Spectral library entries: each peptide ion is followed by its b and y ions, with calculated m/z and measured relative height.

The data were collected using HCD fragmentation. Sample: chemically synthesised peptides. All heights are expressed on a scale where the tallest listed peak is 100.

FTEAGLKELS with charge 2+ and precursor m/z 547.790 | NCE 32
106.05, 53 y1;
219.13, 21 y2;
249.12, 100 b2;
348.18, 3 y3;
378.17, 24 b3;
438.73, 8 b8^2;
449.20, 12 b4;
474.26, 3 y9^2;
476.27, 70 y4;
506.22, 7 b5;
589.36, 17 y5;
619.31, 12 b6;
646.38, 70 y6;
717.41, 91 y7;
747.40, 9 b7;
846.46, 89 y8;
876.45, 68 b8;
947.50, 39 y9;
989.53, 12 b9

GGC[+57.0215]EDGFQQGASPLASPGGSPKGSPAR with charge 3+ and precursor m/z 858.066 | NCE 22
175.12, 2 y1;
275.08, 15 b3;
343.21, 3 y3;
356.71, 3 y7^2;
400.22, 3 y8^2;
404.12, 17 b4;
428.74, 2 y9^2;
457.25, 2 y10^2;
487.26, 2 y5;
505.77, 65 y11^2;
519.15, 8 b5;
549.29, 58 y12^2;
576.17, 7 b6;
584.81, 22 y13^2;
641.35, 2 y14^2;
689.88, 71 y15^2;
712.41, 5 y7;
723.24, 9 b7;
733.39, 59 y16^2;
768.91, 13 y17^2;
797.42, 100 y18^2;
851.30, 14 b8;
861.45, 62 y19^2;
925.48, 40 y20^2;
979.36, 14 b9;
999.01, 19 y21^2;
1010.54, 19 y11;
1027.52, 15 y22^2;
1085.04, 44 y23^2;
1097.57, 6 y12;
1107.42, 9 b11;
1149.56, 9 y24^2;
1194.45, 11 b12;
1404.58, 3 b14;
1475.62, 6 b15;
1562.65, 3 b16

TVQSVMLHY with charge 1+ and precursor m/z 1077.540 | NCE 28
201.12, 4 b2;
319.14, 100 y2;
329.18, 11 b3;
416.21, 13 b4;
432.22, 45 y3;
515.28, 22 b5;
563.26, 50 y4;
646.32, 39 b6;
662.33, 11 y5;
749.37, 20 y6;
759.41, 23 b7;
877.42, 13 y7;
896.47, 77 b8

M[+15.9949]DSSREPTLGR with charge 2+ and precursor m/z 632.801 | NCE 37
175.12, 15 y1;
232.14, 7 y2;
345.22, 6 y3;
458.25, 6 y8^2;
501.77, 100 y9^2;
543.32, 32 y5;
559.28, 11 y10^2;
672.37, 9 y6

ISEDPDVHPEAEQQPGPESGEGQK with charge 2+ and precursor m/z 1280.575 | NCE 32
147.11, 3 y1;
201.12, 2 b2;
275.17, 2 y2;
332.19, 18 y3;
445.19, 7 b4;
461.24, 4 y4;
518.26, 12 y5;
605.29, 21 y6;
657.27, 7 b6;
734.33, 1 y7;
756.34, 14 b7;
831.38, 16 y8;
834.38, 8 y16^2;
888.41, 10 y9;
893.40, 51 b8;
902.91, 12 y17^2;
952.44, 13 y18^2;
985.46, 100 y10;
990.45, 1 b9;
1009.96, 1 y19^2;
1050.46, 9 b20^2;
1058.48, 57 y20^2;
1113.52, 4 y11;
1116.00, 3 y21^2;
1119.50, 5 b10;
1180.52, 2 y22^2;
1190.53, 4 b11;
1207.52, 2 b23^2;
1224.03, 3 y23^2;
1241.58, 4 y12;
1319.57, 6 b12;
1370.62, 4 y13;
1441.66, 5 y14;
1447.63, 6 b13;
1570.70, 2 y15;
1575.69, 24 b14;
1667.75, 38 y16;
1672.74, 1 b15;
1729.77, 3 b16;
1804.81, 5 y17;
1903.88, 1 y18;
1955.86, 1 b18

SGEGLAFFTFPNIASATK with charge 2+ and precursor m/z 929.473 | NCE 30
145.06, 6 b2;
147.11, 7 y1;
248.16, 5 y2;
274.10, 8 b3;
319.20, 6 y3;
331.12, 22 b4;
406.23, 17 y4;
444.21, 21 b5;
477.27, 18 y5;
515.25, 24 b6;
590.35, 6 y6;
662.31, 17 b7;
704.39, 5 y7;
801.45, 100 y8;
809.38, 4 b8;
948.51, 47 y9;
1049.56, 84 y10;
1196.63, 87 y11;
1343.70, 86 y12;
1414.74, 60 y13

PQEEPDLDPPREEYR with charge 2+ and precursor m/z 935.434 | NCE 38
175.12, 14 y1;
226.12, 42 b2;
338.18, 32 y2;
355.16, 32 b3;
473.74, 100 y7^2;
484.20, 32 b4;
596.27, 5 y4;
693.84, 3 y11^2;
696.28, 4 b6;
702.33, 2 b12^2;
849.42, 3 y6;
924.39, 13 b8;
946.47, 91 y7